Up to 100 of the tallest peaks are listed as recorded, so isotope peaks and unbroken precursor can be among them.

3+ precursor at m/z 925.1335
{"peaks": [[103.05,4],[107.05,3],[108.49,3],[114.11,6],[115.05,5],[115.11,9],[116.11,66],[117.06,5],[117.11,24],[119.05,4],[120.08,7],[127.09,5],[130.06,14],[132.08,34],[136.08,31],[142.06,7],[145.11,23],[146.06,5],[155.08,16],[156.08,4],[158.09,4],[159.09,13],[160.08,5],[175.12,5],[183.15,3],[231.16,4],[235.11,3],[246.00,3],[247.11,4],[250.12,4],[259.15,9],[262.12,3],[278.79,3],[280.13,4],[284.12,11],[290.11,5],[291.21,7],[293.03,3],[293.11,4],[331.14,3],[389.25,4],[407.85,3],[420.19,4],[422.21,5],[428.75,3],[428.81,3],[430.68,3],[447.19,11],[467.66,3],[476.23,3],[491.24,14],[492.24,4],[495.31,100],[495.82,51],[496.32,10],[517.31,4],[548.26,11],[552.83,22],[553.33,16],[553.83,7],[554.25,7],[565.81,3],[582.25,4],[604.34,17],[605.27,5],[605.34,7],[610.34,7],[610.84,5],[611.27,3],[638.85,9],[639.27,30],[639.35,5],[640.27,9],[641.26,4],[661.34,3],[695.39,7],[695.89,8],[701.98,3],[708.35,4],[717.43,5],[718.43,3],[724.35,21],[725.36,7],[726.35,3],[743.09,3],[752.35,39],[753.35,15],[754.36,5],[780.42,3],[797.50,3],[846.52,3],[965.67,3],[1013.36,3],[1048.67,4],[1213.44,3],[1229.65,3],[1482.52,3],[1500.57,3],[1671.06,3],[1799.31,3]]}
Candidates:
#1 (itraq4)-NYC(cam)GLPGEYWLGN(deam)DK(itraq4)ISQLTR	0.98
Modifications: an iTRAQ 4-plex tag on the N-terminus, carbamidomethylation on C3, deamidation on N13 and an iTRAQ 4-plex tag on K15
Elemental formula: C118[13C]6H189N31[15N]2O37S
Precursor mass error: +0.1 ppm
Intensity explained: 72%
Cleavages seen: 15 of 20
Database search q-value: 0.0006
Protein match: Fibrinogen beta chain (FGB, P02675)
Location: 314-334
Order taken from the database: P6-W10, L19-T20
Peak labels: 175.12 (y1) | 389.25 (y3) | 517.31 (y4) | 604.34 (y5) | 717.43 (y6) | 495.31 (y7^2+) | 552.83 (y8^2+) | 610.34 (y9^2+) | 638.85 (y10^2+) | 695.39 (y11^2+) | 259.15 (b1) | 422.21 (b2) | 582.25 (b3) | 639.27 (b4) | 752.35 (b5) | 158.09 (y1-NH3) | 231.16 (a1) | 554.25 (a3) | 611.27 (a4) | 724.35 (a5) | 127.09 (int. PG-CO) | 155.08 (int. PG) | 284.12 (int. PGE) | 293.11 (int. EY) | 331.14 (int. C(cam)GL) | 447.19 (int. PGEY) | 136.08 (Y immonium) | 159.09 (W immonium) | 145.11 (intact tag) | 114.11 (tag reporter) | 115.11 (tag reporter) | 116.11 (tag reporter) | 117.11 (tag reporter) | 495.82 (y7^2+ 13C) | 496.32 (y7^2+ 13C2) | 553.33 (y8^2+ 13C) | 553.83 (y8^2+ 13C2) | 605.34 (y5 13C) | 610.84 (y9^2+ 13C) | 639.35 (y10^2+ 13C) | 640.27 (b4 13C) | 695.89 (y11^2+ 13C) | 718.43 (y6 13C) | 725.36 (a5 13C) | 753.35 (b5 13C) | 754.36 (b5 13C2)

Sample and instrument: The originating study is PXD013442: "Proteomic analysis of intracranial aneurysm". Sample organism: Homo sapiens. Sample conditions: material: brain vessel tissue; groups in itraq mix: control and three intracranial aneurysm subgroups (pooled). Enzyme used for proteolysis: trypsin. The fragmentation method was HCD, and the measurements were made on LTQ Orbitrap.